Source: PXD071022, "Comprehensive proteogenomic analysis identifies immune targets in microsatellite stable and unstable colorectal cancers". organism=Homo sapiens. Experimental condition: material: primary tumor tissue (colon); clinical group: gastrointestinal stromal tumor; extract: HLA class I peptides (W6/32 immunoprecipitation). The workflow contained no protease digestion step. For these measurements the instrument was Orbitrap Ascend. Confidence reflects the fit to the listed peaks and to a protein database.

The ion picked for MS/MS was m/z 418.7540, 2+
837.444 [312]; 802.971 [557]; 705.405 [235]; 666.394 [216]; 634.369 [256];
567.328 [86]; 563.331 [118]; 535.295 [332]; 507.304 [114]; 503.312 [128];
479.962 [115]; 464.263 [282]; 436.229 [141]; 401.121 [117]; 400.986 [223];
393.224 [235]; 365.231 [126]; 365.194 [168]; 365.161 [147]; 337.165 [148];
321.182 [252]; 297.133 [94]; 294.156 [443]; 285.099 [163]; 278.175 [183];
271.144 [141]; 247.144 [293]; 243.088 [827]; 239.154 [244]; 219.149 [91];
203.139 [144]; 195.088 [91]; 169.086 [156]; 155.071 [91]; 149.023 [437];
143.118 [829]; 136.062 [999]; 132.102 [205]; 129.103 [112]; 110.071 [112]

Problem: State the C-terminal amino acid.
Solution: It is leucine or isoleucine (L/I).

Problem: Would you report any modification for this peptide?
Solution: No, none to report.

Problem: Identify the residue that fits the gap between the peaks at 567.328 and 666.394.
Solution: Gap 99.066: valine (V), residue mass 99.068.

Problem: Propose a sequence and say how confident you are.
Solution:
1. GIVGHVAAL: 99%

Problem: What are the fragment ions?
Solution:
132.102,y1
203.139,y2
567.328,y6
666.394,y7
464.263,b5
563.331,b6
634.369,b7
705.405,b8
143.118,a2
294.156,internal VGH
365.194,internal GHVA
393.224,internal VGHV
110.071,imm(H)

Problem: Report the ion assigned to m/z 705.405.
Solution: The ion b8 accounts for m/z 705.405: the first 8 residues (GIVGHVAA), charge 1+.

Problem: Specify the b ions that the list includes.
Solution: b5, b6, b7 and b8.